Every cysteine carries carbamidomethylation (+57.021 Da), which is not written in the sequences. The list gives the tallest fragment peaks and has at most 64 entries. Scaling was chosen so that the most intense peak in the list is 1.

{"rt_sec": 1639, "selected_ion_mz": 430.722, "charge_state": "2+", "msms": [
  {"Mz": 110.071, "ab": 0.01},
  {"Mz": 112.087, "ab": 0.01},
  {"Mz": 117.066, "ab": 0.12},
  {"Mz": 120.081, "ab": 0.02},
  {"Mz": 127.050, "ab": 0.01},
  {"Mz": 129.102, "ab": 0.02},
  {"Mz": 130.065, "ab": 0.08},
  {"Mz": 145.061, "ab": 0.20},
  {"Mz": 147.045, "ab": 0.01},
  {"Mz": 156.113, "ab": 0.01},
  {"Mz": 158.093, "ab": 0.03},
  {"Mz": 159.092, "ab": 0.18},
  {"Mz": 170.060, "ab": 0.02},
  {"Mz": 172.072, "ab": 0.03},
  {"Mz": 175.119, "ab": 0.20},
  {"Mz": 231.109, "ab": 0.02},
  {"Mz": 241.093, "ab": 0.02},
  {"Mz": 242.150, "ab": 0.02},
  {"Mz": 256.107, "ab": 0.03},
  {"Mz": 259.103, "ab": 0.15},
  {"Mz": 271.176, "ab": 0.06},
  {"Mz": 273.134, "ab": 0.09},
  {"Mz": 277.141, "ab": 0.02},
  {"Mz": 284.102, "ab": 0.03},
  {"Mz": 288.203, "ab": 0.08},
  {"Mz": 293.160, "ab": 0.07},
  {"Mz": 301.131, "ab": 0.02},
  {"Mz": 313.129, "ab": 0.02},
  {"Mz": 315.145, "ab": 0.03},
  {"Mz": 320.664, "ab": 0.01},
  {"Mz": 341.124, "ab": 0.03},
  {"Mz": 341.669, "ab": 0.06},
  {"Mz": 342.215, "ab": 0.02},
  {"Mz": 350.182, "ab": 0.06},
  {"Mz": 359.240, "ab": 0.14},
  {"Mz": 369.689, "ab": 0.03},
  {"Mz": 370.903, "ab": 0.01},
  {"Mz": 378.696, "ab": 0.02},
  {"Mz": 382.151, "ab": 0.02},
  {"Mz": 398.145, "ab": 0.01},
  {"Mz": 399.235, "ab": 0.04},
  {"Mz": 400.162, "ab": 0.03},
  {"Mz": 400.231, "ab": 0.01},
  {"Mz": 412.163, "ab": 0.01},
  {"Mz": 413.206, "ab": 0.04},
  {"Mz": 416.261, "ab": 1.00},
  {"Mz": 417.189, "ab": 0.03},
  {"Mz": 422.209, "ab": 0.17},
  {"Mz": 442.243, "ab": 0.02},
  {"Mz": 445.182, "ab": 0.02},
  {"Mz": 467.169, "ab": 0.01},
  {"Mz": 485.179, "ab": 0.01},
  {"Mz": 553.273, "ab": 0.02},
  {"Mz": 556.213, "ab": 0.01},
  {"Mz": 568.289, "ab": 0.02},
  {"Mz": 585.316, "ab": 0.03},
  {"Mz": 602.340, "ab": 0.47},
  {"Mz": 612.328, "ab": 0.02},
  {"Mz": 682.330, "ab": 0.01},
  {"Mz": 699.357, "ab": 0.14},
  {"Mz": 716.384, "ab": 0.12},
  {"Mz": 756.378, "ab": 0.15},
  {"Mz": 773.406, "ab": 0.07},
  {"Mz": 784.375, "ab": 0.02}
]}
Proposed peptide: SGNWGALR (prob. 0.99)
Mods: none
Chemical formula: C37H57N13O11
Monoisotopic mass: 859.4300 Da
Cleavages seen: 7 of 7
Observed mass: 859.429 Da
Assigned peaks:
112.087: R-NH3 immonium
117.066: a2
127.050: b2-H2O
145.061: b2
158.093: y1-NH3
159.092: W immonium
172.072: int. GN
175.119: y1
231.109: a3
241.093: b3-H2O
242.150: int. GAL
259.103: b3
271.176: y2-NH3
273.134: int. NW-CO
288.203: y2
293.160: y5-NH3^2+
301.131: int. NW
315.145: int. WGA
342.215: y3-NH3
350.182: y6-NH3^2+
359.240: y3
378.696: y7-NH3^2+
399.235: y4-NH3
416.261: y4
417.189: a4
422.209: precursor-NH3^2+
445.182: b4
485.179: b5-NH3
556.213: b6-NH3
585.316: y5-NH3
602.340: y5
699.357: y6-NH3
716.384: y6
756.378: y7-NH3
773.406: y7

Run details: The sample: run type: standard. Spectra were acquired by HCD fragmentation. Source: synthetic peptides.